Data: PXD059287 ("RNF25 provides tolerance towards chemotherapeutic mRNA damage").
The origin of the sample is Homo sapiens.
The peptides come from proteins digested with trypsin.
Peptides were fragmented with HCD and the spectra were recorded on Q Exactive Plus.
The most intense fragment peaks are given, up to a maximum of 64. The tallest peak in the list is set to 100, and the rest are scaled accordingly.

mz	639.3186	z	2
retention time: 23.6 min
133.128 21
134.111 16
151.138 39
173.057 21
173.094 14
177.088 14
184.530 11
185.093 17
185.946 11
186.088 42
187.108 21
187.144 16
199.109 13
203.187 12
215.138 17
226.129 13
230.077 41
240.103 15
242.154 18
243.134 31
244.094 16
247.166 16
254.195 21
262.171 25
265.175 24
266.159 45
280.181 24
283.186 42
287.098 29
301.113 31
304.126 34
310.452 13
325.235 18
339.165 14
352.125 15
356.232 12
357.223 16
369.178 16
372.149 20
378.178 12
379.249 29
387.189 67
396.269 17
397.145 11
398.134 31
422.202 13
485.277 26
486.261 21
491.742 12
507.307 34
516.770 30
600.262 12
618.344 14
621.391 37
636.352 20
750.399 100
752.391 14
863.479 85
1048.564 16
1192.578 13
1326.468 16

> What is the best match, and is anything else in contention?
GGDGQINEQVEK[Label:2H(4)], 99%

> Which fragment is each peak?
750.399	y6
863.479	y7
230.077	b3
151.138	y1
507.307	y4
301.113	int DGQ
398.134	b5-NH3
287.098	b4
379.249	y3
262.171	y2-H2O
280.181	y2
133.128	y1-H2O
372.149	int NEQ
636.352	y5
134.111	y1-NH3
1048.564	y9
618.344	y5-H2O
397.145	b5-H2O

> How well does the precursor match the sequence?
Theory gives m/z 639.3171; the error is then +2.3 ppm.